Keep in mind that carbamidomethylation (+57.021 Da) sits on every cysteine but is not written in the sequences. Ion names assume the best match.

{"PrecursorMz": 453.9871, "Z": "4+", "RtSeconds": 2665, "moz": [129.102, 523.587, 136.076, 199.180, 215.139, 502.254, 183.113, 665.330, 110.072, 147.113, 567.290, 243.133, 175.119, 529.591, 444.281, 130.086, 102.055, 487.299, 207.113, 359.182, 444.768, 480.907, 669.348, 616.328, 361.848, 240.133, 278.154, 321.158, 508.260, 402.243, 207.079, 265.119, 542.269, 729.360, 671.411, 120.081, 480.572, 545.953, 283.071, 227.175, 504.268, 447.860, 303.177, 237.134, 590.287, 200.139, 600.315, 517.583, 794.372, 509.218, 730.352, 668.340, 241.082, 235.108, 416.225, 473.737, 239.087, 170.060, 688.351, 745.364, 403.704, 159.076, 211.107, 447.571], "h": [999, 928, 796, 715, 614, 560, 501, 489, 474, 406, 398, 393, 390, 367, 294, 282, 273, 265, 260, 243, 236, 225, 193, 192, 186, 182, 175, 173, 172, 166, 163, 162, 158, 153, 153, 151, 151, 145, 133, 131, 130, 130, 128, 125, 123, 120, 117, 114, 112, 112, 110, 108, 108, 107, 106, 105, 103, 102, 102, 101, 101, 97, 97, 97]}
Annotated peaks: 175.119: y1 +R, 303.177: y2 +Q, 402.243: y3 +V, 668.340: y5 +EH, 600.315: y9++, 729.360: y11++ +EE, 529.591: y12+++ +E, 567.290: y13+++ +L, 227.175: b2 +LL, 199.180: a2, 102.055: Imm-E, 110.072: Imm-H
Best match: LLEEEKKQM(ox)EHVQR [99%]
Modified residues: oxidation on M9 | Formula: C76H129N23O26S | Precursor error: -0.4 ppm | Matched intensity: 22% | Bonds covered: 8 of 13 | Source protein: THO complex subunit 2 (THOC2, Q8NI27) | Species: Homo sapiens | Residues the ladder does not order: K6-M9, E10-H11

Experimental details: Sampled organism(s): Homo sapiens. The sample: strain: primary erythroid progenitor (CFU-E) cells; material: whole cell lysate; clinical group: healthy donor; treatment: unstimulated, growth factor deprived; method: label-free LC-MS/MS, Q Exactive. enzyme=trypsin. Tandem mass spectra were obtained by HCD.